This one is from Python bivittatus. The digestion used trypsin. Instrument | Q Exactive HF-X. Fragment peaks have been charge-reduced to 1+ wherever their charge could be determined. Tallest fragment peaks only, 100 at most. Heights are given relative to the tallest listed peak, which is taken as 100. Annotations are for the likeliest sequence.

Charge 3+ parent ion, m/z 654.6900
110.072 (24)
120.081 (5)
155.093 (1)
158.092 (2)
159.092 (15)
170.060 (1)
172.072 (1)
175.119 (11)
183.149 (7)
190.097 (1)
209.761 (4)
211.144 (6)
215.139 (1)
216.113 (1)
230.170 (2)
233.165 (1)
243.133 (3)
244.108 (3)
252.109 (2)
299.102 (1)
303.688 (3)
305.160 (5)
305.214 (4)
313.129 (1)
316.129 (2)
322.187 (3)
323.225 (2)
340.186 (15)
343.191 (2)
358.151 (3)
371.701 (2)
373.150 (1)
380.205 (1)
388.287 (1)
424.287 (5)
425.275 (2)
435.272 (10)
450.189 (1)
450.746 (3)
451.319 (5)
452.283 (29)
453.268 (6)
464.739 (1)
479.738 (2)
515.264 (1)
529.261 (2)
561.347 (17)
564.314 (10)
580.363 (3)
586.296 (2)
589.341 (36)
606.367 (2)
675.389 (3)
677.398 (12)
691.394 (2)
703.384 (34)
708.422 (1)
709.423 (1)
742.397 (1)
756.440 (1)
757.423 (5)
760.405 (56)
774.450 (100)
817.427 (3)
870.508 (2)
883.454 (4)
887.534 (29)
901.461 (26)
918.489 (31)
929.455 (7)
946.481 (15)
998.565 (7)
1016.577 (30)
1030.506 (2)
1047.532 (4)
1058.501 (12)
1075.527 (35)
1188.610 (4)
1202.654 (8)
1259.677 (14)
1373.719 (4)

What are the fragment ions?
* 175.119 = y1
* 322.187 = y2
* 435.272 = y3
* 564.314 = y4
* 677.398 = y5
* 774.450 = y6
* 887.534 = y7
* 1016.577 = y8
* 1202.654 = y9
* 1259.677 = y10
* 1373.719 = y11
* 452.283 = b1
* 589.341 = b2
* 703.384 = b3
* 760.405 = b4
* 946.481 = b5
* 1075.527 = b6
* 1188.610 = b7
* 158.092 = y1-NH3
* 305.160 = y2-NH3
* 756.440 = y6-H2O
* 757.423 = y6-NH3
* 870.508 = y7-NH3
* 998.565 = y8-H2O
* 343.191 = b3-H2O^2
* 742.397 = b4-H2O
* 371.701 = b4-H2O^2
* 929.455 = b5-NH3
* 464.739 = b5-H2O^2
* 1058.501 = b6-NH3
* 529.261 = b6-H2O^2
* 586.296 = b7-NH3^2
* 424.287 = a1
* 561.347 = a2
* 675.389 = a3
* 918.489 = a5
* 1047.532 = a6
* 172.072 = NG internal
* 183.149 = LP-CO internal
* 211.144 = LP internal
* 215.139 = EL-CO internal
* 216.113 = GW-CO internal
* 243.133 = EL internal
* 244.108 = GW internal
* 252.109 = HN internal
* 316.129 = WE internal
* 340.186 = ELP internal
* 358.151 = NGW internal
* 373.150 = GWE internal
* 453.268 = ELPL internal
* 110.072 = imm(H)
* 120.081 = imm(F)
* 159.092 = imm(W)
* 305.214 = whole tag

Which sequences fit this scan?
[+304.2071]-FHNGWELPLEIFR
How sure: 0.99
Other contenders: none close

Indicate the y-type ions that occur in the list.
y1, y2, y3, y4, y5, y6, y7, y8, y9, y10 and y11.

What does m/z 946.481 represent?
You are looking at b5 at m/z 946.481, which corresponds to the first 5 residues (FHNGW), charge 1+.

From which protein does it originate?
Epidermal growth factor receptor kinase substrate 8-like protein 2 (EPS8L2, A0A9F5N610), residues 375 to 387.

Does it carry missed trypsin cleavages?
None present.